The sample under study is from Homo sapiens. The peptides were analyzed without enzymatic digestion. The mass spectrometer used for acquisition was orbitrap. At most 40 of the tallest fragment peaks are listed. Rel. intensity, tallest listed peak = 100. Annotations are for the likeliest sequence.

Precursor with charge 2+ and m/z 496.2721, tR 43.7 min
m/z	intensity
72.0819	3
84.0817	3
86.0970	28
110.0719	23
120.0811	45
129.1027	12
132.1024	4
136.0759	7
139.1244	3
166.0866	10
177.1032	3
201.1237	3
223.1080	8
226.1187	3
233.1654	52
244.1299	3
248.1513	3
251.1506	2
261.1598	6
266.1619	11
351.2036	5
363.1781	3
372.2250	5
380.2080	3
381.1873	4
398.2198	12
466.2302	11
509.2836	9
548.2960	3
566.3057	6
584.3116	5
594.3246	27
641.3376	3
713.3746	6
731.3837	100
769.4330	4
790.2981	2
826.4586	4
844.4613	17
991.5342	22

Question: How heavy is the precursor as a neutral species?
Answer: From (m/z − 1.00728) × 2 we get 990.530 Da.

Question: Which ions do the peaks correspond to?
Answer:
y1: 166.0866
y2: 223.1080
y3: 351.2036
y4: 466.2302
y5: 594.3246
y6: 731.3837
y7: 844.4613
b2: 261.1598
b3: 398.2198
b5: 641.3376
b6: 769.4330
b7: 826.4586
y6-H2O: 713.3746
b3-H2O: 380.2080
b4-NH3: 509.2836
a2: 233.1654
precursor: 991.5342
int(KD): 244.1299
int(IH): 251.1506
int(HK): 266.1619
int(KDK): 372.2250
int(HKD): 381.1873
Imm-K-NH3: 84.0817
Imm-L/I: 86.0970
Imm-H: 110.0719
Imm-F: 120.0811

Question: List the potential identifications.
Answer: FIHKDKGF (0.99)

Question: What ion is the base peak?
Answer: The signal at m/z 731.3837 is annotated y6: the last 6 residues (HKDKGF), charge 1+.